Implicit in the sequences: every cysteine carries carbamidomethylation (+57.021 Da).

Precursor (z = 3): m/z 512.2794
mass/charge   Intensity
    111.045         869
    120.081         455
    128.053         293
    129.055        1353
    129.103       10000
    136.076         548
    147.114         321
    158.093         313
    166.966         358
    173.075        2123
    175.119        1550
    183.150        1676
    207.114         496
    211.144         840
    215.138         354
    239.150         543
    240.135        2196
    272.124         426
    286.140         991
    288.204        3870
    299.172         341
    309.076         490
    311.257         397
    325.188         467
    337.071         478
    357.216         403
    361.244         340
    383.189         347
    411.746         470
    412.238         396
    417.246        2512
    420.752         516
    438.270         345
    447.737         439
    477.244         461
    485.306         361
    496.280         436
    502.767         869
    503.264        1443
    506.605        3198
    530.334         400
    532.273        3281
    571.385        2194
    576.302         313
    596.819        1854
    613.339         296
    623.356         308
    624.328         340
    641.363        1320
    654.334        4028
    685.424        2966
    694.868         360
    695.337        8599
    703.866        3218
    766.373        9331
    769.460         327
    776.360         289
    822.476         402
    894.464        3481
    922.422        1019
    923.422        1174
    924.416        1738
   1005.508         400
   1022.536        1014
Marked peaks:
ion	m/z
Imm-Y	136.076
y1-NH3	158.093
y1	175.119
b2-NH3	211.144
VDG internal	272.124
DGI internal	286.140
y2	288.204
GIQ internal	299.172
b3-H2O	325.188
b4-NH3	383.189
b8-H2O^2	411.746
b8-NH3^2	412.238
y3	417.246
b8^2	420.752
y7^2	447.737
b5-NH3	496.280
y8-H2O^2	502.767
parent-NH3^3	506.605
y4	532.273
y10^2	596.819
b6-H2O	623.356
b6	641.363
y11^2	654.334
y12-H2O^2	694.868
y5	695.337
y12^2	703.866
y6	766.373
b7	769.460
b8-H2O	822.476
y7	894.464
y8-NH3	1005.508
y8	1022.536
Assignment: KVDGIQKAYDELR
Match confidence: almost certain
Runners-up: none in contention
Modified residues: none | Calculated mass: 1533.8151 Da | Mass error: +0.8 ppm | Cleavages seen: 11 of 12 | Protein: Coiled-coil domain-containing protein 89 (CCDC89, Q8N998) | Measured neutral mass: 1533.816 Da | Stretches of unproven order: G4-I5

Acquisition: Organism: Homo sapiens. The sample was digested using trypsin. Fragmentation by HCD.